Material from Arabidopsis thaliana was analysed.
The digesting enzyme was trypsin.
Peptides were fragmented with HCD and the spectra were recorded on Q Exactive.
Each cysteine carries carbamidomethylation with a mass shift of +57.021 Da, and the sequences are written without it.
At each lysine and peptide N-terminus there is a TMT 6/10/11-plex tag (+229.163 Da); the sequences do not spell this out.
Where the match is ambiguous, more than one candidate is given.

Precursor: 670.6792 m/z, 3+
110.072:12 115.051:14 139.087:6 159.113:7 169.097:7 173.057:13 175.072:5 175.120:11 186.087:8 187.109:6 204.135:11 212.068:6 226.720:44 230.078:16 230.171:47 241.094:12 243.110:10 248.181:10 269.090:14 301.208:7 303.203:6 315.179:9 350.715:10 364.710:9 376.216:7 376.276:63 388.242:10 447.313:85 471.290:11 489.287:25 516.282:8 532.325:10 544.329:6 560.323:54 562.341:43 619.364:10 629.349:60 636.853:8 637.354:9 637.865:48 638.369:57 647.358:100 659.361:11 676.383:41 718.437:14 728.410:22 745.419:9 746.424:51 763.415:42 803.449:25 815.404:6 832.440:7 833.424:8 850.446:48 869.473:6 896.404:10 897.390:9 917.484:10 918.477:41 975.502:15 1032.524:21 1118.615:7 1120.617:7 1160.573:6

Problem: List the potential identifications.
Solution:
* ASTASVGDGGQSSNDAK (high)

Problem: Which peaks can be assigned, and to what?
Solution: 376.276: y1 +K, 447.313: y2 +A, 562.341: y3 +D, 676.383: y4 +N, 763.415: y5 +S, 850.446: y6 +S, 301.208: b1 +A, 388.242: b2 +S, 489.287: b3 +T, 560.323: b4 +A, 647.358: b5 +S, 746.424: b6 +V, 803.449: b7 +G, 918.477: b8 +D, 975.502: b9 +G, 1032.524: b10 +G, 1160.573: b11 +Q, 544.329: y3-H2O, 659.361: y4-NH3, 832.440: y6-H2O, 833.424: y6-NH3, 629.349: b5-H2O, 728.410: b6-H2O, 532.325: a4, 619.364: a5, 718.437: a6, 115.051: GG internal, 159.113: SV-CO internal, 169.097: SV-H2O internal, 173.057: GD internal, 175.072: SS internal, 186.087: GQ internal, 187.109: SV internal, 230.078: ND internal, 243.110: GGQ internal, 230.171: intact tag

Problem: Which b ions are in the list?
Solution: b1, b2, b3, b4, b5, b6, b7, b8, b9, b10 and b11.

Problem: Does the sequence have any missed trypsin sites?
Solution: Missed sites: 0.

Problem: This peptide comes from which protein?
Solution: Pentatricopeptide repeat-containing protein At3g13150 (At3g13150, Q9LK58), residues 44 to 60; number of other genes with the same peptide: 3.

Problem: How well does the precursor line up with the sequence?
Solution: Using the theoretical m/z of 670.6762, one obtains an error of +4.5 ppm.